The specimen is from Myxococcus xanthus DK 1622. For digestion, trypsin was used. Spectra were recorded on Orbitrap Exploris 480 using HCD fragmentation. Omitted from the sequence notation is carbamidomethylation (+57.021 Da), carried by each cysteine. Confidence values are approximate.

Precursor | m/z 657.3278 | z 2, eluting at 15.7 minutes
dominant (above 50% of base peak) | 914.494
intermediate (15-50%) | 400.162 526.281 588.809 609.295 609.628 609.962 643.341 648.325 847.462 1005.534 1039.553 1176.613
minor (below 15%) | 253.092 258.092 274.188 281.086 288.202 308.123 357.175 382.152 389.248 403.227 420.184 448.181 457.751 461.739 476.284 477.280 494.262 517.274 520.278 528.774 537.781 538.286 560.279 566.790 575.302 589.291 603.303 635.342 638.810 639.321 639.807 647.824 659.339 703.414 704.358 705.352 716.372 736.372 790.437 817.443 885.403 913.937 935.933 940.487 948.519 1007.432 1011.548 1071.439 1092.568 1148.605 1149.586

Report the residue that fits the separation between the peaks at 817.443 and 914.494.
The match is proline (P): gap 97.051, residue mass 97.053.

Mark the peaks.
y2+ +VR = 274.188, y3+ +E = 403.227, y6+ +TAE = 704.358, y7+ +I = 817.443, y8+ +P = 914.494, y8++ = 457.751, y9++ +H = 526.281, b3+ +FDH = 400.162, y9-H2O++ = 517.274, b3-H2O+ = 382.152, precursor-H2O++ = 648.325

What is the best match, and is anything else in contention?
1. FDHPITAEEVR (confidence 0.99)
Probable second peptide in the scan: YGSGTGSNLSTIR, 2+, precursor 656.83. Ions: y2+ = 288.202, b3+ = 308.123, y3+ = 389.248, y4+ = 476.284, y6+ = 703.414, y7+ = 790.437, y8+ = 847.462, y10+ = 1005.534, y11+ = 1092.568, y12+ = 1149.586